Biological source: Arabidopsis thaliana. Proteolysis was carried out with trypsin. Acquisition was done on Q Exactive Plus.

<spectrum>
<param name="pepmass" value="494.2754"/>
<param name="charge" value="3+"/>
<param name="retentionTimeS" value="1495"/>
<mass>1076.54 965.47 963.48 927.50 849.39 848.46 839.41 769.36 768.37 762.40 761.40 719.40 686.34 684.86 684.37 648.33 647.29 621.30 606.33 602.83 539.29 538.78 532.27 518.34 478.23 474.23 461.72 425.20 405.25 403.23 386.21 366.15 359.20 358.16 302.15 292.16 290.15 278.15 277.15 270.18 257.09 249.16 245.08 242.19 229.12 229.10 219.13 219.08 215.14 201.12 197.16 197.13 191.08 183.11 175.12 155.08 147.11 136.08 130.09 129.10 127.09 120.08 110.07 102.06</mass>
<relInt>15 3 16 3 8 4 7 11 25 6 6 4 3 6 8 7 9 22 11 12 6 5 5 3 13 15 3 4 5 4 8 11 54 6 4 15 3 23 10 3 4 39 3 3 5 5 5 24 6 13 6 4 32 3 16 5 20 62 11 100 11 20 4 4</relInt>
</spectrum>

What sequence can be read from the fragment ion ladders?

The precursor is at m/z 494.2754, its charge is 3+, and its neutral mass is 1479.804 Da.

y ions: C-terminus first, starting mass water plus a proton (19.018):
y1 147.11: +128.09 = K
y2 278.15: +131.04 = M
y4 478.23: +200.08 = a gap, perhaps A + E
y5 606.33: +128.10 = K
y6 719.40: +113.07 = L/I
y7 848.46: +129.06 = E
y8 963.48: +115.02 = D
y9 1076.54: +113.06 = L/I
The gap from the last y ion to the whole peptide (MH+) is 404.27, which corresponds to unidentified residues

The b ions, taken from the N-terminus, build up from a proton (1.007):
b2 277.15: +276.14 = a gap, perhaps L/I + Y
b3 405.25: +128.10 = K
b4 518.34: +113.09 = L/I
b6 762.40: +244.06 = a gap, perhaps D + E

The steps fix (276.14 Da)KLDELK(200.08 Da)MK, where a mass stands for residues that they leave open. L = Leu or Ile.

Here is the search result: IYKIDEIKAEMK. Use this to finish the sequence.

Gap 276.14 -> IY (276.147)
Gap 200.08 -> AE (200.080)
Calculated mass 1479.801 Da; observed 1479.804 Da.

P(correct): 99%
Assigned peaks:
102.06	immonium E
129.10	y1-H2O
130.09	y1-NH3
136.08	immonium Y
147.11	y1
249.16	a2
277.15	b2
278.15	y2
358.16	int IDE
405.25	b3
478.23	y4
518.34	b4
538.78	y9^2+
602.83	y10^2+
606.33	y5
684.37	y11^2+
719.40	y6
762.40	b6
848.46	y7
963.48	y8
1076.54	y9
Apparently also in the isolation window: M(ox)AFFDPSR, charge 2, m/z 493.72; its peaks: y1 175.12, b2 219.08, y3 359.20, b3 366.15, y4 474.23, y5 621.30, y6 768.37